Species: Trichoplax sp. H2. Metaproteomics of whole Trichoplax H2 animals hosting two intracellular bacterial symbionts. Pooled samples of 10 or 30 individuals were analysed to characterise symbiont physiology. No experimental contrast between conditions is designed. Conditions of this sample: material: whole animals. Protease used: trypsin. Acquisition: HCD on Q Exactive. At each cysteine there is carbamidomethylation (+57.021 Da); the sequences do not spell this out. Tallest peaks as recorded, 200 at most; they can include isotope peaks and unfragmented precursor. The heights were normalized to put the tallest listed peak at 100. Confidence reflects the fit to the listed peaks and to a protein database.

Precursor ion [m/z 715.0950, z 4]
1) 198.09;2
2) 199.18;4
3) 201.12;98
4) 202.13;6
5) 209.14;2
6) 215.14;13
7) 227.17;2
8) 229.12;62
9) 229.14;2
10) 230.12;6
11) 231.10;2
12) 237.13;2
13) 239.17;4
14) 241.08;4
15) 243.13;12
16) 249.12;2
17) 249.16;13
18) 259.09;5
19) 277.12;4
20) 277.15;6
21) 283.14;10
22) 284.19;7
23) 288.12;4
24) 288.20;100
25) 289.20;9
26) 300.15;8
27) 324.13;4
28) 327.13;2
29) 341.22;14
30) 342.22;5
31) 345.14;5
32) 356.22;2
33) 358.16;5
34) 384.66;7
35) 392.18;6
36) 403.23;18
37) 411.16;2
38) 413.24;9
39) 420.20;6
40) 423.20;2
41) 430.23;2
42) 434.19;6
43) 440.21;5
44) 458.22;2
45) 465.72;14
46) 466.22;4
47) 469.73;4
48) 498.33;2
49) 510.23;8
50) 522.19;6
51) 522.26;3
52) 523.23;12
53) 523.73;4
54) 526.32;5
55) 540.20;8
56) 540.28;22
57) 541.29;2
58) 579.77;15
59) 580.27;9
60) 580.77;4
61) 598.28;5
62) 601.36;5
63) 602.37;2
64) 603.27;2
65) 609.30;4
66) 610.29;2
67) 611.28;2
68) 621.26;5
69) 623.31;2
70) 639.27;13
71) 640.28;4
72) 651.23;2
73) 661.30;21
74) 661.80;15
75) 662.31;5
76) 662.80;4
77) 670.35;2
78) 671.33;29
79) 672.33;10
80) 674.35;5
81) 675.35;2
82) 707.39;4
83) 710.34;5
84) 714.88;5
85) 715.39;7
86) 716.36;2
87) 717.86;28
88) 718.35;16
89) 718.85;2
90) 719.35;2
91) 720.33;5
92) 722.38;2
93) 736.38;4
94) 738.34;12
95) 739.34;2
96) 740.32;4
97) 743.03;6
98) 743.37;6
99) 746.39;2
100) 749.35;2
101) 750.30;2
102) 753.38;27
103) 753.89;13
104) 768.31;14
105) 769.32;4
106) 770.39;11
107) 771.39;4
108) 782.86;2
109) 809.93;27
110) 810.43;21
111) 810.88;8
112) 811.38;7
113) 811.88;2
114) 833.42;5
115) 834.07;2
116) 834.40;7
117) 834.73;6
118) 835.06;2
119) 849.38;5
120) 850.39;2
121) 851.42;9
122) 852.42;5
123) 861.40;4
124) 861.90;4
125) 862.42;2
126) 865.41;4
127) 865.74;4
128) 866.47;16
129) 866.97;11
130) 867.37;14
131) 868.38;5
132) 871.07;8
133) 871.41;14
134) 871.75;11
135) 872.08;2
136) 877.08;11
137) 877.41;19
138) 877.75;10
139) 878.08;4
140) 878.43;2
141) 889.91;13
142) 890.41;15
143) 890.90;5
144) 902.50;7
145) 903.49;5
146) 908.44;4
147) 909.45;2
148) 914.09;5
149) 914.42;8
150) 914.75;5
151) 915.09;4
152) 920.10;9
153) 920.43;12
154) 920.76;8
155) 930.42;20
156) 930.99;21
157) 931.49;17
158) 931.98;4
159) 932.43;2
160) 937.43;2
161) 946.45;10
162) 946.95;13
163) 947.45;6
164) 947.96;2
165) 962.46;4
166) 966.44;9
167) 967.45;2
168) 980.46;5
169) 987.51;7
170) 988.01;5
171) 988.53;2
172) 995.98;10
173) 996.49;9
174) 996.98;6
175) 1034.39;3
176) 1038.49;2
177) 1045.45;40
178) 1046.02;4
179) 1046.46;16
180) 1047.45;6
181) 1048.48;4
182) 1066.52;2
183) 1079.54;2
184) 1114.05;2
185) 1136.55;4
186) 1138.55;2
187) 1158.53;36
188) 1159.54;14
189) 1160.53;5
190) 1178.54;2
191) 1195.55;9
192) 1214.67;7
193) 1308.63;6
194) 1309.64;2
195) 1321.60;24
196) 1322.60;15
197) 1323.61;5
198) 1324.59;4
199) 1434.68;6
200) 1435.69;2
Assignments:
ion	m/z
y_2	288.20
a_2	201.12
b_2	229.12
y_8	1045.45
y_9	1158.53
y_5	671.33
y_10	1321.60
y_4	540.28
y_10 2+	661.30
y_7	930.42
y_23 3+ isotope	877.41
y_3	403.23
y_8 isotope	1046.46
y_15 2+ isotope	890.41
y_10 2+ isotope	661.80
y_9 2+	579.77
y_10 isotope	1322.60
b_7	768.31
y_9 isotope	1159.54
y_7 2+	465.72
b_8	867.37
int. EL-CO	215.14
y_15 2+	889.91
int. LY-CO	249.16
y_16 2+ isotope	946.95
int. EL	243.13
y_24 3+ isotope	920.43
y_8 2+	523.23
y_6	770.39
y_23 3+	877.08
y_5 isotope	672.33
y_23 3+ 2nd isotope	877.75
y_17 2+	995.98
y_16 2+	946.45
y_9 2+ isotope	580.27
b_9	966.44
y_17 2+ isotope	996.49
y_2 isotope	289.20
y_24 3+	920.10
y_13 2+	810.88
y_24 3+ 2nd isotope	920.76
int. GEL	300.15
b_7 2+	384.66
y_13 2+ isotope	811.38
y_19 3+ isotope	743.37
a_2 isotope	202.13
y_11	1434.68
y_8 2nd isotope	1047.45
b_2 isotope	230.12
y_16 2+ 2nd isotope	947.45
b_8 2+	434.19
int. YLD	392.18
int. LY	277.15
y_19 3+	743.03
int. GTGE	345.14
b_8-H2O	849.38
y_10 2+ 2nd isotope	662.31
y_15 2+ 2nd isotope	890.90
int. EE	259.09
b_3	358.16
y_10 2nd isotope	1323.61
y_6 isotope	771.39
y_9 2+ 2nd isotope	580.77
y_8 2+ isotope	523.73
y_7 2+ isotope	466.22
int. EE-H2O	241.08
y_14 2+	861.40
y_14 2+ isotope	861.90
b_7 isotope	769.32
b_11	1136.55
y_23 3+ 3rd isotope	878.08
int. GEH	324.13
int. TGE	288.12
y_11 isotope	1435.69
int. HV	237.13
b_7-H2O	750.30
int. EE-CO	231.10
y_16 2+ 3rd isotope	947.96
y_4 isotope	541.29
y_13 2+ 2nd isotope	811.88
b_10	1079.54
int. HV-CO	209.14
int. SGEH	411.16
int. GEHV	423.20
y_19 2+	1114.05
y_22 3+	834.07
Possible sequences:
1. VEESGEHVVLGTGELYLDCVMHDLR: 0.99
Monoisotopic mass: 2856.3422 Da
Error: +3.0 ppm
Intensity explained: 61%
Backbone bonds with an ion: 20 of 24
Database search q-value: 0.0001
Neutral mass: 2856.351 Da